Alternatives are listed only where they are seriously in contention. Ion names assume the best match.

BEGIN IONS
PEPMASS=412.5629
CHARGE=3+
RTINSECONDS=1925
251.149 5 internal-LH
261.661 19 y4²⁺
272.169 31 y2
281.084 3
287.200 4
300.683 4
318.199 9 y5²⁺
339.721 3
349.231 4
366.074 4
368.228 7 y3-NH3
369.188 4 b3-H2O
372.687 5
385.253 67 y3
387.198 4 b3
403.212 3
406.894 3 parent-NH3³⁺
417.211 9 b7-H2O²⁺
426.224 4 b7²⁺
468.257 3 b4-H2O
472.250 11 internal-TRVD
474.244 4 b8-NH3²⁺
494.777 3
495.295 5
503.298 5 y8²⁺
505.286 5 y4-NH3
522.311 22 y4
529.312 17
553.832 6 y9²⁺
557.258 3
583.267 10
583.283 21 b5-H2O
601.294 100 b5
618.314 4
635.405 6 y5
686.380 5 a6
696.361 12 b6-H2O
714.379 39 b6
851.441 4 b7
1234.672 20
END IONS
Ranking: {"ETRVDLHLPR": "99%"}
Formula: C53H90N18O16; Precursor mass error: -9.2 ppm; Explained intensity: 81%; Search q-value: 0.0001; Order taken from the database: V4-D5, P9-R10

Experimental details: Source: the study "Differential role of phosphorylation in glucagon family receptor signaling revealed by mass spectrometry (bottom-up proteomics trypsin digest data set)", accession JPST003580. Sample organism: Homo sapiens. Recorded for this sample: strain: FreeStyle 293-F; material: cells; treatment: vehicle (DMSO); time: 10 min. Proteins were cut into peptides with trypsin.